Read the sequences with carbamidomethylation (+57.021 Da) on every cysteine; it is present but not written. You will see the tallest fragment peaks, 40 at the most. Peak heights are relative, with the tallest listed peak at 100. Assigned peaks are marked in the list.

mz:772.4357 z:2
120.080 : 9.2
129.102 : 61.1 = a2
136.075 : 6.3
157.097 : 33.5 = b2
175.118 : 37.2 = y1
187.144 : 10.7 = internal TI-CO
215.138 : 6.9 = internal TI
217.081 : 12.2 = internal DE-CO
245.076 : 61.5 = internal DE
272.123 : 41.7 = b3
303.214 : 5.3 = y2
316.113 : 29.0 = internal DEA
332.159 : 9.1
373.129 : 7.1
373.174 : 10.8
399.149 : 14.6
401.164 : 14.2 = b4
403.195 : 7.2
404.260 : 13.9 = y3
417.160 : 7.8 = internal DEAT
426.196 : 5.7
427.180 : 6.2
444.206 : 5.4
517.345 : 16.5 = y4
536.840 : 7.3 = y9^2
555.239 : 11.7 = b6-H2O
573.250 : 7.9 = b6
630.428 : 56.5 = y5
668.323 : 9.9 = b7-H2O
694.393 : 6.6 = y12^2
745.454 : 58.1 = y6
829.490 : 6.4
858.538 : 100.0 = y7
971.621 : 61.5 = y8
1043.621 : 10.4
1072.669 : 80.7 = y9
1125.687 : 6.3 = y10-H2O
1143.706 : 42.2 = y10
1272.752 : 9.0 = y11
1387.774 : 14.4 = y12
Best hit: GVDEATIIDILTKR, probability 99%
Formula: C67H118N18O23
Calculated mass: 1542.8617 Da
Matched intensity: 89%
Bond coverage: 12 of 13
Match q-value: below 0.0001
Protein match: Annexin A1 (ANXA1, P04083)
Protein positions: 59-72
Measured neutral mass: 1542.857 Da
Stretches of unproven order: G1-V2

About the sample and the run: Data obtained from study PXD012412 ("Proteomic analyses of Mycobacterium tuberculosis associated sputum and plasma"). The study covers Mycobacterium tuberculosis and Homo sapiens. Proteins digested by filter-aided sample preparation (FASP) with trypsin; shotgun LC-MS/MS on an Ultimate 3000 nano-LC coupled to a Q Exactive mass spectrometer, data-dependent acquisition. Recorded for this sample: extract: FASP tryptic digest. enzyme=trypsin. Measured on Q Exactive (HCD).